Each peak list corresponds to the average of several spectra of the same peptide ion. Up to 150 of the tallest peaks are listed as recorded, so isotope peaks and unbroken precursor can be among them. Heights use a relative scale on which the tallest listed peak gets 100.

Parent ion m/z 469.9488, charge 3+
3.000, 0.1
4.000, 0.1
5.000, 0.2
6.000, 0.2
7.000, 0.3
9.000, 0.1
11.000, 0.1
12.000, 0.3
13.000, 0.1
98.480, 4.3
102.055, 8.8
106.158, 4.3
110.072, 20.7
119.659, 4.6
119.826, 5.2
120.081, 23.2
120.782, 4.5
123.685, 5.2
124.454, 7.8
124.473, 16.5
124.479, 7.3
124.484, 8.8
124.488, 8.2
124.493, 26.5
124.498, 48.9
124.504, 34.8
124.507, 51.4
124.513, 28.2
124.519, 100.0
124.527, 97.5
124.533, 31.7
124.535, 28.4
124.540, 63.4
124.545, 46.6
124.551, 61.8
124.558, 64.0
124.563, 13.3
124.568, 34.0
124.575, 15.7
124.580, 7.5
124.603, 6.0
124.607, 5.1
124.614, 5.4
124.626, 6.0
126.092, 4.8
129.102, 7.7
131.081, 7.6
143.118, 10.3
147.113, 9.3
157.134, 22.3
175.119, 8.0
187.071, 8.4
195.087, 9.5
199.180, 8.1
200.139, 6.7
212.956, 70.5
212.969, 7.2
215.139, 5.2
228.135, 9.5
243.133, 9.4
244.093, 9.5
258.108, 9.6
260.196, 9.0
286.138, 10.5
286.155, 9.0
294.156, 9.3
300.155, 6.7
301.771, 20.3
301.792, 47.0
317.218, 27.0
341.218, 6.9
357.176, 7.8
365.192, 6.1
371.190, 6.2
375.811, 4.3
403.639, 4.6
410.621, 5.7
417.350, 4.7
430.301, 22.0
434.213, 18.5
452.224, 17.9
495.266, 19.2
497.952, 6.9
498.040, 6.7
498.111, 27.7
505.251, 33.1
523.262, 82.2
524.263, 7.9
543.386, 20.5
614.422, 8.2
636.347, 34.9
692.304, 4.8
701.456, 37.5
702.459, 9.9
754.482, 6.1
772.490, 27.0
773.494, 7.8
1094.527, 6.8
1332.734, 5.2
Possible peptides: {"HGVASALASALLGLK": "99%"}
Formula: C63H110N18O18 | Matched intensity: 27% | From protein: Tryptophan synthase beta chain (trpB, P0A879) | Residues the ladder does not order: H1-G2
Annotation:
mz,ion
110.072,imm. H
129.102,y1-H2O
147.113,y1
195.087,b2
228.135,int. GVA
260.196,y2
294.156,b3
317.218,y3
365.192,b4
430.301,y4
434.213,b5-H2O
452.224,b5
495.266,a6
505.251,b6-H2O
523.262,b6
524.263,b6 13C
543.386,y5
614.422,y6
636.347,b7
701.456,y7
702.459,y7 13C
754.482,y8-H2O
772.490,y8
773.494,y8 13C

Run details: Origin (species): Escherichia coli. The fragments were produced by HCD.